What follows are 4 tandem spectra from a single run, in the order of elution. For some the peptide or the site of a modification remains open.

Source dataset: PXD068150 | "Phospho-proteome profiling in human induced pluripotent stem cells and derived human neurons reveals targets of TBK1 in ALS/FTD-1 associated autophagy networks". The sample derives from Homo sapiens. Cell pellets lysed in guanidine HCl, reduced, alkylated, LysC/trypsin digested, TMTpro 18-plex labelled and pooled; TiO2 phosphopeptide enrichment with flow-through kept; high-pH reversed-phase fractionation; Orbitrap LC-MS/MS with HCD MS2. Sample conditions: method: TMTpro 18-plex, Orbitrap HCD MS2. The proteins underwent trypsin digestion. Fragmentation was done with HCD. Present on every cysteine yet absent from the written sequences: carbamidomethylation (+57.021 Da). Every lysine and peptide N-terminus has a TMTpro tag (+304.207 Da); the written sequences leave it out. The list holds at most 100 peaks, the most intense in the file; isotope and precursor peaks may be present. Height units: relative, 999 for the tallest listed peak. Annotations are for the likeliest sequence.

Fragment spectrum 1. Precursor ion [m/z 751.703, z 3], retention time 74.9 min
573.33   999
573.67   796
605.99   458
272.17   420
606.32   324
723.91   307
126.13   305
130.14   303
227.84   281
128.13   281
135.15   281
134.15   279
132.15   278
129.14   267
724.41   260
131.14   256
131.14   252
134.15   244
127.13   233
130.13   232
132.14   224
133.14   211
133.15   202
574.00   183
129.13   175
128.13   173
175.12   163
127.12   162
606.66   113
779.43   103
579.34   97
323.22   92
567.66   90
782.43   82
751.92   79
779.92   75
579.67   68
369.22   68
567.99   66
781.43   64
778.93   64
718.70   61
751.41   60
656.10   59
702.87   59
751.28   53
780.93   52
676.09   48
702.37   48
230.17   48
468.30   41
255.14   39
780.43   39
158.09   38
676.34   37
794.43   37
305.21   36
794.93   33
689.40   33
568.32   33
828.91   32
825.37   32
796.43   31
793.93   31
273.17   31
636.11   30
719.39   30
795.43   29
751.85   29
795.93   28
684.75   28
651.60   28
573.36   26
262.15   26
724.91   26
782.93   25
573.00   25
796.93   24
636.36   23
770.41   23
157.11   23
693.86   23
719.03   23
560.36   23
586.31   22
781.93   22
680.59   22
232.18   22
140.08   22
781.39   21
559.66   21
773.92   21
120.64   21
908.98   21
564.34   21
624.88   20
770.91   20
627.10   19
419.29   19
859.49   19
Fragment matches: no assignments
Proposed sequence: unassigned

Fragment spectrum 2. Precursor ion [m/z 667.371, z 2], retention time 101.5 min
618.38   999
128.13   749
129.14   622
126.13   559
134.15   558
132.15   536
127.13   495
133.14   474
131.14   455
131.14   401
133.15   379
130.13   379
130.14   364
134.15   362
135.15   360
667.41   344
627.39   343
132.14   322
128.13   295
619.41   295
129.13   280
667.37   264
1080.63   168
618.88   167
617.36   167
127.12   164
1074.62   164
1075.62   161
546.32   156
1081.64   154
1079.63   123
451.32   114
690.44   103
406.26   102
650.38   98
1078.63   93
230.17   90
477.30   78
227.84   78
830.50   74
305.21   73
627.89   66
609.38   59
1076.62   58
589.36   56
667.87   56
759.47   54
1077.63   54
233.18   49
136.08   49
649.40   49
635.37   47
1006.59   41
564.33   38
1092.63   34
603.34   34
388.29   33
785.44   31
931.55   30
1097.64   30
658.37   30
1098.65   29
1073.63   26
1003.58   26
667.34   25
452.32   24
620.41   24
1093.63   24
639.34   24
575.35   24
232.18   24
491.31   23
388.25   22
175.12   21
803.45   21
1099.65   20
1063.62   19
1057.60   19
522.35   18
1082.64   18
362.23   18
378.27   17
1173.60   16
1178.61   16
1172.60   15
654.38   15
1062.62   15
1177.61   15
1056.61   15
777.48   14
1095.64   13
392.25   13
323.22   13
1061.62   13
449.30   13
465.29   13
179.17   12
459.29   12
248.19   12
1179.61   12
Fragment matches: 451.32 [y(1)] | 522.35 [y(2)] | 619.41 [y(3)] | 690.44 [y(4)] | 406.26 [b(1)] | 477.30 [b(2)] | 759.47 [y(5)-H3PO4] | 830.50 [y(6)-H3PO4] | 459.29 [b(2)-H2O] | 546.32 [b(3)-H3PO4] | 617.36 [b(4)-H3PO4] | 785.44 [b(6)-H3PO4] | 378.27 [a(1)] | 449.30 [a(2)] | 618.38 [precursor-H3PO4²⁺] | 658.37 [precursor-H2O²⁺] | 667.37 [precursor²⁺] | 305.21 [intact tag] | 126.13 [reporter] | 127.12 [reporter] | 127.13 [reporter] | 128.13 [reporter] | 128.13 [reporter] | 129.13 [reporter] | 129.14 [reporter] | 130.13 [reporter] | 130.14 [reporter] | 131.14 [reporter] | 131.14 [reporter] | 132.14 [reporter] | 132.15 [reporter] | 133.14 [reporter] | 133.15 [reporter] | 134.15 [reporter] | 134.15 [reporter] | 135.15 [reporter] | 452.32 [y(1) iso1] | 618.88 [precursor-H3PO4²⁺ iso1] | 620.41 [y(3) iso1] | 667.87 [precursor²⁺ iso1]
Proposed sequence: TAS[+79.9663]APAK, 95%
Backbone bonds with an ion: 6 of 6

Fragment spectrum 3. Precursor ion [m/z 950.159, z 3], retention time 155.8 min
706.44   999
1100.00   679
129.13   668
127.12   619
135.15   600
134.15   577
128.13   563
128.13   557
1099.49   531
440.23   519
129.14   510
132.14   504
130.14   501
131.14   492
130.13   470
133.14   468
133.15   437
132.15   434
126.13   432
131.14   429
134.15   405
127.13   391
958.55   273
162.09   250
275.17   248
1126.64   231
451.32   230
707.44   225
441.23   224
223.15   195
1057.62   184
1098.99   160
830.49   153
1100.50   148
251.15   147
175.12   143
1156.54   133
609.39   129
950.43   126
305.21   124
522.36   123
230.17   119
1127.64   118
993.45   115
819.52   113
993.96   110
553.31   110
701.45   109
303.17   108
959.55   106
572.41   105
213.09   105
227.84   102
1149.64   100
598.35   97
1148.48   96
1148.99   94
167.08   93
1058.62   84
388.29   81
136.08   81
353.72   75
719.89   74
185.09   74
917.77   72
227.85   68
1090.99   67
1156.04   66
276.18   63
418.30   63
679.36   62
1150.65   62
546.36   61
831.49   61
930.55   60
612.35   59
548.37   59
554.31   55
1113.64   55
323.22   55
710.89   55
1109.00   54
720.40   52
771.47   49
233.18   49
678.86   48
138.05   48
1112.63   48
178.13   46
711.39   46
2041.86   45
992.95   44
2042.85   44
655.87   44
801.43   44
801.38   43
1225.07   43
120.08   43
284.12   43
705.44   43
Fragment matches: no assignments
Proposed sequence: unassigned

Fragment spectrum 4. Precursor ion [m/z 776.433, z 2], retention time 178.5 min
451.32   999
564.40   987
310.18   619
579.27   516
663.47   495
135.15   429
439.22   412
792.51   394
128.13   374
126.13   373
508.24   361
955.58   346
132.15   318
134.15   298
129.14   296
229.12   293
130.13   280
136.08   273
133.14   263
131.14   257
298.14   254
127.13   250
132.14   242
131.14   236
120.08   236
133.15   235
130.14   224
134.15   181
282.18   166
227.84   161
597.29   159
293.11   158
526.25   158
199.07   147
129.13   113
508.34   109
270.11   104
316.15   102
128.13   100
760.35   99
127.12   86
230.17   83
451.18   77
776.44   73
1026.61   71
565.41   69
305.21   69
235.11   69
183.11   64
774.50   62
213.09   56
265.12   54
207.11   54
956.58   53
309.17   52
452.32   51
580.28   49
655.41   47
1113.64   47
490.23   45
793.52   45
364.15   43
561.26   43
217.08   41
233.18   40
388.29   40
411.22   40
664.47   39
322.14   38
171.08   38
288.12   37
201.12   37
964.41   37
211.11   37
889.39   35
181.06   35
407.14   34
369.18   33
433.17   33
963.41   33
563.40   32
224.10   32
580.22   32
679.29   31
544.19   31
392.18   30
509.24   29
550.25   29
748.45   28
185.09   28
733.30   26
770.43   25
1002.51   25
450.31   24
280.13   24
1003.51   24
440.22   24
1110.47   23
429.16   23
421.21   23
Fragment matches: no assignments
Proposed sequence: unidentified